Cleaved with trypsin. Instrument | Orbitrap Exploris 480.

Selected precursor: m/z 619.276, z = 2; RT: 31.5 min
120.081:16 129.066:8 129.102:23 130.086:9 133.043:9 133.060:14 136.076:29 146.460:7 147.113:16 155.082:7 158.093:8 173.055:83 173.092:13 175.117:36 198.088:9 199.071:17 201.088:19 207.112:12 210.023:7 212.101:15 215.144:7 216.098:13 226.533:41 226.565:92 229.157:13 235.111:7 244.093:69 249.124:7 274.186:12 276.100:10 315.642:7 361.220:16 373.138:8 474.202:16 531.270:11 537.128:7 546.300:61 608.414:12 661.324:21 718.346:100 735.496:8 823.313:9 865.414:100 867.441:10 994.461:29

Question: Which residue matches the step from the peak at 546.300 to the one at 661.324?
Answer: The step is 115.024; aspartate (D) has residue mass 115.027 and matches it.

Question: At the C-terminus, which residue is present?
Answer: Arginine (R).

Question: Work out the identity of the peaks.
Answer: 120.081 -> F immonium, 129.066 -> internal GA, 158.093 -> y(1)-NH3, 173.055 -> b(2), 173.092 -> internal AE-CO, 175.117 -> y(1), 201.088 -> internal AE, 216.098 -> a(3), 244.093 -> b(3), 274.186 -> y(2), 361.220 -> y(3), 373.138 -> b(4), 546.300 -> y(5), 661.324 -> y(6), 718.346 -> y(7), 865.414 -> y(8), 994.461 -> y(9)

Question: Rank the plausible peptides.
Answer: DGAEFGDGQSVR (0.99)

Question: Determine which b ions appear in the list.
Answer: b2, b3 and b4.

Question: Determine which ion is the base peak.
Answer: Peak at m/z 718.346, assigned y(7): the last 7 residues (GDGQSVR), charge 1+.

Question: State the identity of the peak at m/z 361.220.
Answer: m/z 361.220 represents y(3), namely the last 3 residues (SVR), charge 1+.

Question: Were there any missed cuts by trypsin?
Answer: No, none.